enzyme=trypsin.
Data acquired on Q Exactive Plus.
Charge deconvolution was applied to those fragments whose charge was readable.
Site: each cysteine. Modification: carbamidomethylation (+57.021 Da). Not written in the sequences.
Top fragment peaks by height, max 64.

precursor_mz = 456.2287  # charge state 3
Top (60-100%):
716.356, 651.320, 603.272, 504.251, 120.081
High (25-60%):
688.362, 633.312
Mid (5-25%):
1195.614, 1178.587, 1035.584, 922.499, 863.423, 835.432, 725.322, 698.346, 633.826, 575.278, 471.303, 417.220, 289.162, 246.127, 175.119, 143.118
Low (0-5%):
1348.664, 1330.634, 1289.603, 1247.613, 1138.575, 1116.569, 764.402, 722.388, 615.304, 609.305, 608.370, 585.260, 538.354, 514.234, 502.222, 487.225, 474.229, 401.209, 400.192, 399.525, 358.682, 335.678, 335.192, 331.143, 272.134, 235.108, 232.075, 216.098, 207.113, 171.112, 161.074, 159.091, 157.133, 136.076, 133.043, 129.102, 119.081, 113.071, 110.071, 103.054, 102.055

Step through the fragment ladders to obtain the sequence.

Precursor record: m/z 456.2287 | charge 3+ | neutral mass 1365.664 Da.

In the y series, reading runs from the C-terminus and begins at water plus a proton (19.018):
y1 175.119: +156.101 = R
y2 289.162: +114.043 = N
y3 417.220: +128.058 = Q
y4 504.251: +87.031 = S
y5 651.320: +147.069 = F
y6 764.402: +113.082 = L/I
y 1178.587: +414.185 = a gap, not read here
Last y -> MH+ (whole peptide): 188.08 = a mass that would fit S + T

Stepping through the b ions from the N-terminus, beginning from a proton (1.007):
b 474.229: +473.222 = a gap, not read here
b 603.272: +129.043 = E
b 716.356: +113.084 = L/I
b 863.423: +147.067 = F

Joining the ladders at b 474.229 and y 1178.587: 285.14 = a mass that would fit E + R, or V + W

Partial sequence: <gap 188.08><gap 285.14>ELFSQNR. L is written for L/I.

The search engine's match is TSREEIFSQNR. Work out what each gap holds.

188.08 = TS (calculated 188.080)
285.14 = RE (calculated 285.144)
Peptide mass: 1365.664 Da (calculated).

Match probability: 0.99
Fragment ions:
mz,ion
102.06,imm(E)
120.08,imm(F)
175.12,y1
207.11,int. FS-CO
216.10,int. SQ
235.11,int. FS
272.13,y2-NH3
289.16,y2
358.68,b6++
400.19,y3-NH3
417.22,y3
474.23,b4
487.23,y4-NH3
502.22,int. SREE
504.25,y4
575.28,a5
585.26,b5-H2O
603.27,b5
633.31,y10++
651.32,y5
688.36,a6
698.35,b6-H2O
716.36,b6
764.40,y6
835.43,a7
863.42,b7
1178.59,y9
1247.61,y10-H2O